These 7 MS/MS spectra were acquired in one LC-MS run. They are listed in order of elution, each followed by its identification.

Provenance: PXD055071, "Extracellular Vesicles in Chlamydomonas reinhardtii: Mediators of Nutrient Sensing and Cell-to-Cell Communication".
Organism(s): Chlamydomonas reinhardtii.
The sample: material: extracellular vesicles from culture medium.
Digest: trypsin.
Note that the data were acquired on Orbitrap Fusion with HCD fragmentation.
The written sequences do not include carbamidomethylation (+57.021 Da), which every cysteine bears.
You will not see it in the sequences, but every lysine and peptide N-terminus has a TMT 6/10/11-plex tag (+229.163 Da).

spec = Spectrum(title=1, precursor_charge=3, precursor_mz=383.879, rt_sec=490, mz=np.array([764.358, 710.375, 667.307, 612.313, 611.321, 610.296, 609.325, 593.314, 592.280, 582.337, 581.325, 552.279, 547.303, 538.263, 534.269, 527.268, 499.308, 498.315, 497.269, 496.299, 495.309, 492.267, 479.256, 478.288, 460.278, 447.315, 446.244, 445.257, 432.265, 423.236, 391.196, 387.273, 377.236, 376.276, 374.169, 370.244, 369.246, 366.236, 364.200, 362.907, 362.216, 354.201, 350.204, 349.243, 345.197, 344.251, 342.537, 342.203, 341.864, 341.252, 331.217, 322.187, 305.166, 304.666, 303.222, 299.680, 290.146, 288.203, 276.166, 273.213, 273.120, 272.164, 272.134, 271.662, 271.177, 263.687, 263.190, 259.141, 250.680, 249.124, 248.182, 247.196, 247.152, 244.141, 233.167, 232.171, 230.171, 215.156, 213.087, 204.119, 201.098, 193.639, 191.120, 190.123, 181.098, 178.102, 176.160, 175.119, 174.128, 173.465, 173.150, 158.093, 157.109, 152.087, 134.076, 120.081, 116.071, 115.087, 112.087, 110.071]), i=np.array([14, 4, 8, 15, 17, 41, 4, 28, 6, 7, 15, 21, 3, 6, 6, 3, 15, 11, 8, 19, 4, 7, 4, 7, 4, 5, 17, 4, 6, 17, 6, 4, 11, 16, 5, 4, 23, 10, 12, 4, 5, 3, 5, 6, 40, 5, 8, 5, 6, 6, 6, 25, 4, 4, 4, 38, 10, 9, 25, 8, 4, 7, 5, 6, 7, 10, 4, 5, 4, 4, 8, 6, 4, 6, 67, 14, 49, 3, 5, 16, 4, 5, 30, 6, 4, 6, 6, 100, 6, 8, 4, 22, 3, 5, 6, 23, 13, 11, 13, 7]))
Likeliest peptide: RPDEFTR (prob. 99%)
Chemical formula: C47[13C]4H81N14[15N]O15
Bonds covered: 6 of 6
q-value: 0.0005
Identified fragments:
112.09  imm. R-NH3
120.08  imm. F
157.11  y1-H2O
158.09  y1-NH3
175.12  y1
193.64  b1 2+
230.17  tag ion
259.14  y2-NH3
276.17  y2
299.68  b3 2+
364.20  b4 2+
374.17  y6-NH3 2+
423.24  y3
479.26  b6-H2O 2+
534.27  y4-H2O
552.28  y4
581.33  b3-NH3
667.31  y5
710.38  b4-NH3
764.36  y6

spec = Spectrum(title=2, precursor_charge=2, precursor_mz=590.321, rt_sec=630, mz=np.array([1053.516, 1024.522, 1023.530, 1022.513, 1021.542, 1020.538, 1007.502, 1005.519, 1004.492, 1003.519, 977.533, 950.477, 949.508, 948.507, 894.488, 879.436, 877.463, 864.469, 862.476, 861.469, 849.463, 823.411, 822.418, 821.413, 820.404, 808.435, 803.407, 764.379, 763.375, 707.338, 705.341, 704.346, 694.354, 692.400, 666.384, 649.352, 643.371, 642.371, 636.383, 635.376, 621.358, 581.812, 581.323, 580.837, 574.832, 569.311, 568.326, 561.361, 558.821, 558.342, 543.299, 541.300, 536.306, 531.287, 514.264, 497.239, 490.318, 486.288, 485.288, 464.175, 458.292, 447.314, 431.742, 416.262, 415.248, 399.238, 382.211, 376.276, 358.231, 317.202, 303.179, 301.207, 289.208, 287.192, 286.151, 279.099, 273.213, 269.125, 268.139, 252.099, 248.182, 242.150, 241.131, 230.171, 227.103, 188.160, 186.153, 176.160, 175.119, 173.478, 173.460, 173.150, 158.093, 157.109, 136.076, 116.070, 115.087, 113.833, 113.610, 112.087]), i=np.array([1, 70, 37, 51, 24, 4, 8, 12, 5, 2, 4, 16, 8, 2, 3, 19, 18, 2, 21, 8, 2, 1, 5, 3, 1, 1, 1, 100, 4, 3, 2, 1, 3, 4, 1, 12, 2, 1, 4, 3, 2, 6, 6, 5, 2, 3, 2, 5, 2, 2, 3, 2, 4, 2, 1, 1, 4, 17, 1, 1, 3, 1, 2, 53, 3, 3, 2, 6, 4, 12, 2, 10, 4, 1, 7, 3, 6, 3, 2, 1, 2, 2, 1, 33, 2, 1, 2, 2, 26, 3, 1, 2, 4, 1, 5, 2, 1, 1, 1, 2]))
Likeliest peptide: AGGAYDLQR (prob. 99%)
Chemical formula: C48[13C]4H83N14[15N]O16
Bonds covered: 8 of 8
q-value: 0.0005
Identified fragments:
112.09  imm. R-NH3
136.08  imm. Y
157.11  y1-H2O
158.09  y1-NH3
175.12  y1
230.17  tag ion
242.15  int LQ
273.21  a1
279.10  int YD
286.15  y2-NH3
301.21  b1
303.18  y2
358.23  b2
399.24  y3-NH3
415.25  b3
416.26  y3
458.29  a4
486.29  b4
514.26  y4-NH3
531.29  y4
581.81  prec-NH3 2+
621.36  a5
649.35  b5
694.35  y5
764.38  b6
822.42  y7
849.46  a7
877.46  b7
879.44  y8
977.53  a8
1005.52  b8

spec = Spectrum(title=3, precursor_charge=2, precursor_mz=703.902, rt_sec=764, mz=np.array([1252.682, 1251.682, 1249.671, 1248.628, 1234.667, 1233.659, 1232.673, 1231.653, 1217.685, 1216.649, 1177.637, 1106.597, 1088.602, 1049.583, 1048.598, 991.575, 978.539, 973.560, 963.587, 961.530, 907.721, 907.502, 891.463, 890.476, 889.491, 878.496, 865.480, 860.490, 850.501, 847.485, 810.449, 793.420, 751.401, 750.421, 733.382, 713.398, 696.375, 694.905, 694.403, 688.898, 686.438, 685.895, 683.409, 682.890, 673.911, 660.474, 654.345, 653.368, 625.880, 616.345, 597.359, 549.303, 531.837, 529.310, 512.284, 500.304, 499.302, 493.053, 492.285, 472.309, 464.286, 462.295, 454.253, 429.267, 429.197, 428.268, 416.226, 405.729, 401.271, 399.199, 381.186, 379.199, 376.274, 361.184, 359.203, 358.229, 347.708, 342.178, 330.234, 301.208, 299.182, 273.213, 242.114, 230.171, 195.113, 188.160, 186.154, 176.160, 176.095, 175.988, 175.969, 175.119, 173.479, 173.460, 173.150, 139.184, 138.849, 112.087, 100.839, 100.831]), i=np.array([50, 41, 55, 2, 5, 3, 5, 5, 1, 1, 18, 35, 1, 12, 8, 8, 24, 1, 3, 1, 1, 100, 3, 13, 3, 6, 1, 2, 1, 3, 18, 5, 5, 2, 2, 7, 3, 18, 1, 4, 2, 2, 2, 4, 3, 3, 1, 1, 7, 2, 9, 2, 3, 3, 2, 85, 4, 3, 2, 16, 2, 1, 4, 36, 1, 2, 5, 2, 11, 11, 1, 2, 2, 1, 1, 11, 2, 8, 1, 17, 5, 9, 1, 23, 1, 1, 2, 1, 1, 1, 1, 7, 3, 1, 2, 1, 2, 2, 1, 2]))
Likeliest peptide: AGAAPPPSLGPSR (prob. 99%)
Chemical formula: C59[13C]4H104N17[15N]O18
Bonds covered: 11 of 12
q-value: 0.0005
Identified fragments:
112.09  imm. R-NH3
175.12  y1
195.11  int PP
230.17  tag ion
242.11  int GPS
273.21  a1
301.21  b1
330.23  a2
342.18  y3-NH3
358.23  b2
359.20  y3
379.20  int PPPS
399.20  y4-NH3
401.27  a3
405.73  y8 2+
416.23  y4
429.27  b3
454.25  y9 2+
472.31  a4
492.29  int PPPSL
500.30  b4
512.28  y5-NH3
529.31  y5
549.30  int PPPSLG
597.36  b5
616.35  y6
694.40  b6
694.91  prec-H2O 2+
696.38  y7-NH3
713.40  y7
793.42  y8-NH3
810.45  y8
850.50  a8
860.49  b8-H2O
878.50  b8
889.49  y9-H2O
890.48  y9-NH3
907.50  y9
963.59  a9
973.56  b9-H2O
978.54  y10
991.58  b9
1048.60  b10
1049.58  y11
1106.60  y12
1232.67  b12

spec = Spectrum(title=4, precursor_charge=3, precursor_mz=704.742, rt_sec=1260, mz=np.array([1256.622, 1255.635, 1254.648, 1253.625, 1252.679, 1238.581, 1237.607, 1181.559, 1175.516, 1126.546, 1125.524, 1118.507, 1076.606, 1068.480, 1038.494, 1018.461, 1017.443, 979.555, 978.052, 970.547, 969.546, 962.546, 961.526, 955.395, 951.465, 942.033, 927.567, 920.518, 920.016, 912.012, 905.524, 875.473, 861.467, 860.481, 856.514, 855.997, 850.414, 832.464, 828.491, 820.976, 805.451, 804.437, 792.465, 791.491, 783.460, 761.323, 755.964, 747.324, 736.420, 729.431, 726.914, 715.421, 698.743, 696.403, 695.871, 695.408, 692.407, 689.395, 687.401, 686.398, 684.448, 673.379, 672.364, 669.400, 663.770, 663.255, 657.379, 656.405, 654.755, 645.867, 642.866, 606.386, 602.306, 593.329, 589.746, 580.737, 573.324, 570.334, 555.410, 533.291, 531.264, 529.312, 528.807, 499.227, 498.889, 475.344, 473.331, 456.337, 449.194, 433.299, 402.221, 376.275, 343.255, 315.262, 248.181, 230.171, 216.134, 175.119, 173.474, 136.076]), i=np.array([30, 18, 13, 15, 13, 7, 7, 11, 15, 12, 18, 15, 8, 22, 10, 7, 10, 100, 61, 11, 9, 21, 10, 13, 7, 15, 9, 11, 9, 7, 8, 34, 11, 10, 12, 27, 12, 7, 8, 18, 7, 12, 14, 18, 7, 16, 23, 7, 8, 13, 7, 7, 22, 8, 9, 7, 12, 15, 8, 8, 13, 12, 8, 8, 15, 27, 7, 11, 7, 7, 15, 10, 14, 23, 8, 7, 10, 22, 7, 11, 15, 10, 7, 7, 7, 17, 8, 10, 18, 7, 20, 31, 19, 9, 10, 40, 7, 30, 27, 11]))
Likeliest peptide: GDEAPKEVVSLGPTVR (prob. 99%)
Chemical formula: C87[13C]8H160N22[15N]2O29
Bonds covered: 11 of 15
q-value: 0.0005
Identified fragments:
175.12  y1
230.17  tag ion
402.22  b2
528.81  b6 2+
529.31  y5
531.26  b3
593.33  b7 2+
602.31  b4
642.87  b8 2+
692.41  b9 2+
698.74  prec-H2O 3+
726.91  b10-H2O 2+
729.43  y7
755.96  y12 2+
783.46  b11-H2O 2+
791.49  y13 2+
792.47  b11 2+
820.98  b12 2+
828.49  y8
856.00  y14 2+
860.48  b13-H2O 2+
920.02  b14 2+
920.52  b14 2+ isotope
927.57  y9
969.55  b15 2+

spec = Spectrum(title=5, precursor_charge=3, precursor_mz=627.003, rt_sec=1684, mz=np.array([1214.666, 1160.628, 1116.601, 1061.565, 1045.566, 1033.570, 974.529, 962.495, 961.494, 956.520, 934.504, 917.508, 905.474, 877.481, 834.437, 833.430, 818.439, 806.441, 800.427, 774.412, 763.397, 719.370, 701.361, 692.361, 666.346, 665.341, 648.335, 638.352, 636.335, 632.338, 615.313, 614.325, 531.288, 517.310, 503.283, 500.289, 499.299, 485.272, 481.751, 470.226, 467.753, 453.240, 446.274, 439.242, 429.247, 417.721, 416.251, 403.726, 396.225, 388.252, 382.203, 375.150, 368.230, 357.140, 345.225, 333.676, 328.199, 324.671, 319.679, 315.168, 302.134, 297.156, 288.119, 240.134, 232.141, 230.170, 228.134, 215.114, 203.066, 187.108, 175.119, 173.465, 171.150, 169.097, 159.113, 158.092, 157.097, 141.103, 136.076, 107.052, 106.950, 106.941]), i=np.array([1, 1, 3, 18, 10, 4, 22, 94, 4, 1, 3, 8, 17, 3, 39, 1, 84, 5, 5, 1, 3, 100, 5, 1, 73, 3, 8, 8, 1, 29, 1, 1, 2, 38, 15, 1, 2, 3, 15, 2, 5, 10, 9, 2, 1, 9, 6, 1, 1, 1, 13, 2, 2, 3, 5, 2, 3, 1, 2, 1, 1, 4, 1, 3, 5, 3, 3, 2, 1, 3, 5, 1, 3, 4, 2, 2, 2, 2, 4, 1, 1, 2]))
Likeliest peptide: WSYPAAGVVSDATLGR (prob. 99%)
Chemical formula: C82[13C]4H132N21[15N]O25
Bonds covered: 15 of 15
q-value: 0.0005
Identified fragments:
136.08  imm. Y
141.10  int PA-CO
157.10  int GV
158.09  y1-NH3
159.11  int VS-CO
169.10  int PA
175.12  y1
187.11  int VS
203.07  int SD
215.11  y2-NH3
228.13  int AGV
230.17  tag ion
232.14  y2
240.13  int PAA
288.12  int DAT
297.16  int PAAG
302.13  int VSD
328.20  y3-NH3
345.23  y3
375.15  int SDAT
388.25  a1
396.23  int PAAGV
416.25  b1
429.25  y4-NH3
446.27  y4
485.27  b2-H2O
499.30  y5-H2O
500.29  y5-NH3
503.28  b2
517.31  y5
614.33  y6-H2O
615.31  y6-NH3
632.34  y6
638.35  a3
648.34  b3-H2O
666.35  b3
701.36  y7-H2O
719.37  y7
763.40  b4
800.43  y8-H2O
806.44  a5
818.44  y8
834.44  b5
877.48  a6
905.47  b6
917.51  y9
934.50  a7
956.52  y10-H2O
962.50  b7
974.53  y10
1033.57  a8
1045.57  y11
1061.57  b8
1116.60  y12
1160.63  b9

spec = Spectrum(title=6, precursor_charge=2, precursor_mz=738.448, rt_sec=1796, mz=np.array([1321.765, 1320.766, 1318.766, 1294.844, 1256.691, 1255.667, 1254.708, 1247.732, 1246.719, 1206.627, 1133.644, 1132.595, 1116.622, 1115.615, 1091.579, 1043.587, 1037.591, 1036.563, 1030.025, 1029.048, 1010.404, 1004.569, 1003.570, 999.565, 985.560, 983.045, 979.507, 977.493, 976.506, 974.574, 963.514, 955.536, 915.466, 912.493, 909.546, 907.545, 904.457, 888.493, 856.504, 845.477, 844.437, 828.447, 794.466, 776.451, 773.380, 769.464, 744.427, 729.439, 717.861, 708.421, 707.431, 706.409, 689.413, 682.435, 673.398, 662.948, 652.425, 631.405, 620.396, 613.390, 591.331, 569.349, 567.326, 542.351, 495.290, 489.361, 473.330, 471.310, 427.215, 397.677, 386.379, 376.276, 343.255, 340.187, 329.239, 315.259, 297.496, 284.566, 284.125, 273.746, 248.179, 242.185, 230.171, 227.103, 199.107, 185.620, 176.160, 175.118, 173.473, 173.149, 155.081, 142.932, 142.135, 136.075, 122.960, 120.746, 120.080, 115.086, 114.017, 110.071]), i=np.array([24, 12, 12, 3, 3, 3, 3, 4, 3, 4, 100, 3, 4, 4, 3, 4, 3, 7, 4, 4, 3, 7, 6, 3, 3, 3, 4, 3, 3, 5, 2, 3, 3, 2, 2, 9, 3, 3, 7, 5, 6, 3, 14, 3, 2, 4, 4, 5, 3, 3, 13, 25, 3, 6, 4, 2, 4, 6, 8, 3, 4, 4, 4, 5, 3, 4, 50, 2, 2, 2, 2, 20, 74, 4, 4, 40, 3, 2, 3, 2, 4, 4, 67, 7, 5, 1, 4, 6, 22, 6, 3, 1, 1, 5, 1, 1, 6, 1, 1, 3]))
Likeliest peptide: IPELSSFPK (prob. 99%)
Chemical formula: C64[13C]8H116N12[15N]2O18
Bonds covered: 7 of 8
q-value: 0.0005
Identified fragments:
120.08  imm. F
199.11  int PE-CO
227.10  int PE
230.17  tag ion
315.26  a1
340.19  int PEL
343.26  b1
376.28  y1
473.33  y2
567.33  y8 2+
569.35  b3
620.40  y3
682.44  b4
689.41  y4-H2O
707.43  y4
729.44  prec-H2O 2+
769.46  b5
776.45  y5-H2O
794.47  y5
856.50  b6
907.55  y6
985.56  b7-H2O
1003.57  b7
1004.57  b7 isotope
1116.62  y8-NH3
1133.64  y8

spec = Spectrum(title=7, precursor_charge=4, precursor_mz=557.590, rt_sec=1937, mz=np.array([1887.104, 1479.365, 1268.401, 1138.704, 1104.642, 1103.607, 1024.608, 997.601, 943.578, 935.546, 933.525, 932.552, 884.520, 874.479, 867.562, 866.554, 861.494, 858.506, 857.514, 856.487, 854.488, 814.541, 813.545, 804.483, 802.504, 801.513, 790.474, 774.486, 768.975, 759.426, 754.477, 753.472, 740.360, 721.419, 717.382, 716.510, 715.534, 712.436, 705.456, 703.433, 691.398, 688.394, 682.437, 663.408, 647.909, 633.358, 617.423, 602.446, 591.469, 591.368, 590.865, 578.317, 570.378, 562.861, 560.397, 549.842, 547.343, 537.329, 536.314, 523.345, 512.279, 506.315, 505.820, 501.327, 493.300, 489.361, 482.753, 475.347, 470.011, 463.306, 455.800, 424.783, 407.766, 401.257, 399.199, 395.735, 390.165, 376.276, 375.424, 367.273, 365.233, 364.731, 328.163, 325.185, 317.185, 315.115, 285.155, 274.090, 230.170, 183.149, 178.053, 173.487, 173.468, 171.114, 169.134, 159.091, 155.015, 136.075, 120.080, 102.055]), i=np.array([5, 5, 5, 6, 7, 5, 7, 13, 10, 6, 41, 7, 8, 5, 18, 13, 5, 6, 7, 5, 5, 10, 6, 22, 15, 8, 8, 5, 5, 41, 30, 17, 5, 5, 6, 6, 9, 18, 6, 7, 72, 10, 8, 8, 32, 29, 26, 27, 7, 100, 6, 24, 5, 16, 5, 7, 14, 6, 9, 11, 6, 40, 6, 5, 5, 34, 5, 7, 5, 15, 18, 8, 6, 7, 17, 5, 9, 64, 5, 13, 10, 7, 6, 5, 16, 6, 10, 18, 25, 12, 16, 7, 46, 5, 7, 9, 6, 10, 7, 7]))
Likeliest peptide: QYGLLELGLYDKK (prob. 99%)
Chemical formula: C96[13C]12H174N19[15N]3O27
Bonds covered: 11 of 12
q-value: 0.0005
Identified fragments:
102.06  imm. E
136.08  imm. Y
230.17  tag ion
367.27  y2 2+
376.28  y1
424.78  y3 2+
493.30  a2
506.32  y4 2+
562.86  y5 2+
578.32  b3
591.37  y6 2+
647.91  y7 2+
663.41  a4
691.40  b4
703.43  y8-H2O 2+
712.44  y8 2+
716.51  y2-NH3
768.98  y9 2+
804.48  b5
933.53  b6
935.55  y12 2+